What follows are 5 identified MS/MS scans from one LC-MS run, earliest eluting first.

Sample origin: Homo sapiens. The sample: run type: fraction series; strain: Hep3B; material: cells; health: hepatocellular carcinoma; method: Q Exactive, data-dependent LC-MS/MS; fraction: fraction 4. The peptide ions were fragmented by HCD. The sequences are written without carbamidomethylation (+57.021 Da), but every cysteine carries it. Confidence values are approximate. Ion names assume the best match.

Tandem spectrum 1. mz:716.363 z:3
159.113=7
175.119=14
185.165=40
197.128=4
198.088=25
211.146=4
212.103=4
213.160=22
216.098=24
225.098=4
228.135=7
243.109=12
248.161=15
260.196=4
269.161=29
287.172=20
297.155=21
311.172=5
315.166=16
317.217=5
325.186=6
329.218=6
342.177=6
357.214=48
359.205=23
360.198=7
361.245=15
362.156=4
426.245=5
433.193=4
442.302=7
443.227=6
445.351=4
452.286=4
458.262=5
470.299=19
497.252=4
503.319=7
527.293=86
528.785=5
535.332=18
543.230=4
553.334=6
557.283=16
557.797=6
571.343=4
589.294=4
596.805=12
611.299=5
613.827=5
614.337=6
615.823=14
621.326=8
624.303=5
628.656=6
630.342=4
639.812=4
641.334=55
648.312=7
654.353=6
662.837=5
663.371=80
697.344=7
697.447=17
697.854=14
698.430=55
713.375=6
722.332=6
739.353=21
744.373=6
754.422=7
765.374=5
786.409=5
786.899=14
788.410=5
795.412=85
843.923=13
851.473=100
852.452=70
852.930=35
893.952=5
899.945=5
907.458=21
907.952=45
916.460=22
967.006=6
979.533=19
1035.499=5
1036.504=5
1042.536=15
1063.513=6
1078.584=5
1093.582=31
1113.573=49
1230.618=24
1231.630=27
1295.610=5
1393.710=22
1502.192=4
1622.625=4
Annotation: y8 = 851.47, y5 = 527.29, y14²⁺ = 795.41, y6 = 641.33, y16-NH3²⁺ = 907.95, y10 = 1093.58, y11 isotope = 1231.63, b3-H2O = 198.09, b3 = 216.10, y11 = 1230.62, y3 = 359.21, b9 = 916.46, y12 = 1393.71, y16-H2O²⁺ = 907.46, int(PVYHNQ) = 739.35, b4-H2O = 297.16, a4 = 287.17, y9 = 979.53, b4 = 315.17, y14-NH3²⁺ = 786.90, y11²⁺ = 615.82, y1 = 175.12, y15-NH3²⁺ = 843.92, int(QN) = 243.11, y7 = 754.42, b12²⁺ = 648.31, y12²⁺ = 697.34, int(VQ) = 228.14, b14-H2O²⁺ = 744.37, b5 = 443.23, y3-NH3 = 342.18, int(PLN) = 325.19, b10-NH3 = 1036.50, int(NPV) = 311.17, y8²⁺ = 426.25, y14-H2O²⁺ = 786.41, b12 = 1295.61, y6-NH3 = 624.30, b10-H2O = 1035.50, int(PVYHN) = 611.30, int(PV) = 197.13, int(YHNQ) = 543.23, int(NP) = 212.10, int(PVYH) = 497.25, int(PL) = 211.15
Candidate peptides:
#1 AGSVQNPVYHNQPLNPAPSR at M+1 - probable
Modified residues: none
Bond coverage: 14 of 19
Neutral mass: 2146.067 Da (M+1 peak)
Order taken from the database: A1-S3, P7-V8, P16-A17, P18-S19

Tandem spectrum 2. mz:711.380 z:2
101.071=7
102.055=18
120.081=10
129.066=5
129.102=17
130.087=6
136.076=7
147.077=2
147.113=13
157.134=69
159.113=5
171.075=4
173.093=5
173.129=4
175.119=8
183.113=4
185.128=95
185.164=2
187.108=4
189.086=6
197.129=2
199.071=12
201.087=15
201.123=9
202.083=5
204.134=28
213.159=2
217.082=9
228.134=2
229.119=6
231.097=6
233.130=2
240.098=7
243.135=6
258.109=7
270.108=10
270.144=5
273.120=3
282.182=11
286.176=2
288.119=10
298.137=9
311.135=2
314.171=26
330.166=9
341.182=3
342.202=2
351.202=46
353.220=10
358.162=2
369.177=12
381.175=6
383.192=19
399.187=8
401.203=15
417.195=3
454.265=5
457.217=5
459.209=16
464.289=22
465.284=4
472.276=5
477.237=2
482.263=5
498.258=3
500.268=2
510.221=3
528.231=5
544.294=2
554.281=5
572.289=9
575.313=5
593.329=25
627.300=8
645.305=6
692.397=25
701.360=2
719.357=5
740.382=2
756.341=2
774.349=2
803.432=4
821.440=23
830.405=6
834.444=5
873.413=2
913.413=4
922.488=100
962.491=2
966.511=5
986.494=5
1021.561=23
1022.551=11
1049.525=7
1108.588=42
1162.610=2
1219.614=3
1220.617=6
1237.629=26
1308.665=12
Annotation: y8 = 922.49, b2 = 185.13, a2 = 157.13, y3 = 351.20, y10 = 1108.59, y2 = 204.13, y11 = 1237.63, b3 = 314.17, y6 = 692.40, y5 = 593.33, y9 = 1021.56, y7 = 821.44, y4 = 464.29, b4-H2O = 383.19, imm. E = 102.06, y1-H2O = 129.10, int(TEVE) = 459.21, int(AE) = 201.09, b4 = 401.20, y1 = 147.11, y12 = 1308.67, int(ES-H2O) = 199.07, imm. F = 120.08, int(AES-H2O) = 270.11, int(AES) = 288.12, int(VT) = 201.12, int(ES) = 217.08, int(VTE) = 330.17, int(EI) = 243.14, int(TE) = 231.10, int(EV) = 229.12, y1-NH3 = 130.09, int(ES-CO) = 189.09, int(AE-CO) = 173.09, b5-H2O = 482.26, y5-H2O = 575.31, a5 = 472.28, y2-NH3 = 187.11, int(VT-H2O) = 183.11, int(VT-CO) = 173.13, y7-H2O = 803.43, int(ESVT) = 417.20, y11-H2O = 1219.61, b5 = 500.27, a3 = 286.18, int(VEI) = 342.20, int(EVE) = 358.16
Candidate peptides:
#1 LAESVTEVEIFGK - secure
Modified residues: none
Bond coverage: 12 of 12
Neutral mass: 1420.745 Da
Order taken from the database: none

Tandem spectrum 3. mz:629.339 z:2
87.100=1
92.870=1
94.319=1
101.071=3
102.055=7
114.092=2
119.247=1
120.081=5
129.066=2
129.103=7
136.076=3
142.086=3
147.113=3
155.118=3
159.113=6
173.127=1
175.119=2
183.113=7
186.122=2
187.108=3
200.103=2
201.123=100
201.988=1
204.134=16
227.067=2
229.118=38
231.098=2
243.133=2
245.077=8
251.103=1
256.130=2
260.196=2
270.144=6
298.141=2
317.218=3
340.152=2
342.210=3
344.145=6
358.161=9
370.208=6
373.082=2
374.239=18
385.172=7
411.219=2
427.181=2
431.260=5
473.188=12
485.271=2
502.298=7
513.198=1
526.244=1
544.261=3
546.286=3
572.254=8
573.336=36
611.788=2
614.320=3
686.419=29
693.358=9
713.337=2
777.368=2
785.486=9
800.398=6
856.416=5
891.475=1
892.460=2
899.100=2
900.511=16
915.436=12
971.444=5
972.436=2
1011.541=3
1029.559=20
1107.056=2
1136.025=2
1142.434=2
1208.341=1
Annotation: a2 = 201.12, b2 = 229.12, y6 = 573.34, y7 = 686.42, y10 = 1029.56, y4 = 374.24, y2 = 204.13, y9 = 900.51, b4 = 473.19, y8 = 785.49, b3 = 358.16, b5 = 572.25, int(ED) = 245.08, imm. E = 102.06, y1-H2O = 129.10, y5 = 502.30, int(EDV) = 344.15, int(IAQG) = 370.21, y3 = 317.22, y1 = 147.11, y2-NH3 = 187.11, a5 = 544.26, imm. Q = 101.07, y10-H2O = 1011.54, y5-NH3 = 485.27, int(AQ) = 200.10, b3-H2O = 340.15, int(ED-H2O) = 227.07, int(IE) = 243.13, y2-H2O = 186.12
Candidate peptides:
#1 N[+0.9840]IEDVIAQGIGK - secure
Modified residues: deamidation on N1
Bond coverage: 10 of 11
Neutral mass: 1256.663 Da
Order taken from the database: N1-I2

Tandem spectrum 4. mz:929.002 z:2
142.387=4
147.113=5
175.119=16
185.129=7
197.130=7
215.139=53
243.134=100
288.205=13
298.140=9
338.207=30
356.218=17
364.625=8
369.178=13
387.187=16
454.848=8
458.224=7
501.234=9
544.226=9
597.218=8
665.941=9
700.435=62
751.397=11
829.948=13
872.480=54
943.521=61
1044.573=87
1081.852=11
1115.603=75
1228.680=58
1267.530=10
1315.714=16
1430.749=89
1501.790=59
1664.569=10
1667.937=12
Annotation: b2 = 243.13, y14 = 1430.75, y10 = 1044.57, y11 = 1115.60, y6 = 700.44, y9 = 943.52, y15 = 1501.79, y12 = 1228.68, y8 = 872.48, a2 = 215.14, b3-H2O = 338.21, b3 = 356.22, y13 = 1315.71, int(IAN[+0.9840]S) = 387.19, y1 = 175.12, y2 = 288.21, y15²⁺ = 751.40, int(IA) = 185.13
Candidate peptides:
#1 ELIAN[+0.9840]SLATAGDGLIELR - secure
Modified residues: deamidation on N5
Bond coverage: 12 of 17
Neutral mass: 1855.989 Da
Order taken from the database: E1-L2, G11-D12, G13-E16

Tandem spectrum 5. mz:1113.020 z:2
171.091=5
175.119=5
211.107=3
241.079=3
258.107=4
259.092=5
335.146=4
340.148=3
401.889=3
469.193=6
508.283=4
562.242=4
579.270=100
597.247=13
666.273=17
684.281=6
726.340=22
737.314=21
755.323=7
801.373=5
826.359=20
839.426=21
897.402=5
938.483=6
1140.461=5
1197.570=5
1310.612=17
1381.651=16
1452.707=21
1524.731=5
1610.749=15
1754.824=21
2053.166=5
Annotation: y4 = 579.27, y5 = 726.34, y12 = 1452.71, y6 = 839.43, b8-NH3 = 826.36, y10 = 1310.61, y11 = 1381.65, y14 = 1610.75, b5-NH3 = 597.25, b7-NH3 = 755.32, y7 = 938.48, b6-NH3 = 684.28, b4-NH3 = 469.19, y1 = 175.12, int(EE) = 259.09, b9-NH3 = 897.40, b11-NH3 = 1140.46, y4-NH3 = 562.24, int(EQ) = 258.11, y2 = 335.15, b3-NH3 = 340.15, int(EE-H2O) = 241.08, b2-NH3 = 211.11
Candidate peptides:
#1 QVEEQSAAANEEVLFPFCR at M+1 - probable
Modified residues: only the fixed ones
Bond coverage: 10 of 18
Neutral mass: 2224.025 Da (M+1 peak)
Order taken from the database: Q1-Q5, S6-A7, N10-E12, P16-F17